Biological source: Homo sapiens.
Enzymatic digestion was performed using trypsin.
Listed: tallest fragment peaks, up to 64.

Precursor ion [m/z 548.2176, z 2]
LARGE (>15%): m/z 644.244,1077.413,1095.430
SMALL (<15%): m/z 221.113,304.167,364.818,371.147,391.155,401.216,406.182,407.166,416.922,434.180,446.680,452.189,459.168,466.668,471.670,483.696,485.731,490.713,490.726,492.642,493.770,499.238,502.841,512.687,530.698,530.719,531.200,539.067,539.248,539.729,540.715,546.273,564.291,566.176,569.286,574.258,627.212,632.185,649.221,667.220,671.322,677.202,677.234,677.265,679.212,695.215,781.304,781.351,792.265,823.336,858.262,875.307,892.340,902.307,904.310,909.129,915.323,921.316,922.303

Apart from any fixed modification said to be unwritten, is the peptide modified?
Yes. Reportable: phosphorylation on Y5.

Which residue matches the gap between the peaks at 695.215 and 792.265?
They sit 97.050 apart, and that matches proline (P) (residue mass 97.053).

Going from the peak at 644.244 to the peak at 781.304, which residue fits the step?
The distance between the peaks is 137.060, which fits the residue mass of histidine (H), 137.059.

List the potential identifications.
EGQHY(+79.97)PER (prob. 0.99)

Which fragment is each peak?
401.216 y3, 644.244 y4, 781.304 y5, 391.155 y5²⁺, 483.696 y7²⁺, 452.189 b4, 695.215 b5, 792.265 b6, 921.316 b7, 627.212 y4-NH3, 892.340 y6-NH3, 434.180 b4-H2O, 677.202 b5-H2O, 667.220 a5, 1095.430 prec, 566.176 GQHY(+79.97) internal

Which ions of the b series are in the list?
b4, b5, b6 and b7.

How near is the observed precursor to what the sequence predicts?
theoretical_mz=548.2164; error=+2.2 ppm.

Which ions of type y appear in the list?
y3, y4, y5 and y7.

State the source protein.
Scaffold attachment factor B1 (SAFB, Q15424), residues 776 to 783.